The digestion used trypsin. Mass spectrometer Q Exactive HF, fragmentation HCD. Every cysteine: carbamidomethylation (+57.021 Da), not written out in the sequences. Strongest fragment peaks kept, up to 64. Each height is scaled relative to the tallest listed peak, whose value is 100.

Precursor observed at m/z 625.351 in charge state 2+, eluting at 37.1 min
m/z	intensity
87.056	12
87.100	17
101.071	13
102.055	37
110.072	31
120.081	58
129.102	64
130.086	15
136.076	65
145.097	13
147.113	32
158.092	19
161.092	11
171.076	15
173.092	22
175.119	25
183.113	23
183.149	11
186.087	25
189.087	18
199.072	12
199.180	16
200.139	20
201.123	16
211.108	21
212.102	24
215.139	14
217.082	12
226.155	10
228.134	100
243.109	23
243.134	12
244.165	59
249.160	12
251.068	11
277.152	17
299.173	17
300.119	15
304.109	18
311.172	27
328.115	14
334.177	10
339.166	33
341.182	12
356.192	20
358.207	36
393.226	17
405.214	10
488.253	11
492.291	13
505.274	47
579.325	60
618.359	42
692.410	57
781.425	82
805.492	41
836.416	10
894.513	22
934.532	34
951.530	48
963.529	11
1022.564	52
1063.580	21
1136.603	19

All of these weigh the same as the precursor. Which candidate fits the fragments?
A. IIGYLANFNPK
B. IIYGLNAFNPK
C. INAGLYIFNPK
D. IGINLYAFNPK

Choice C, INAGLYIFNPK. How many b and y ions does each candidate match? 5 for A, 5 for B, 13 for C and 5 for D.

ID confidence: almost certain
Ions assigned:
147.113	y1
244.165	y2
358.207	y3
505.274	y4
618.359	y5
781.425	y6
894.513	y7
951.530	y8
1022.564	y9
1136.603	y10
228.134	b2
299.173	b3
356.192	b4
129.102	y1-18
130.086	y1-17
226.155	y2-18
341.182	y3-17
488.253	y4-17
211.108	b2-17
339.166	b4-17
200.139	a2
158.092	int(NA-28)
186.087	int(NA)
212.102	int(NP)
243.109	int(NAG)
249.160	int(LY-28)
277.152	int(LY)
334.177	int(GLY)
405.214	int(AGLY)
87.056	immonium N
120.081	immonium F
136.076	immonium Y
Likely also present: TSEELLSVAFR (2+, m/z 626.33): y1 175.119, b2 189.087, y3 393.226, y4 492.291, y5 579.325, y6 692.410, y7 805.492, y8 934.532, y9 1063.580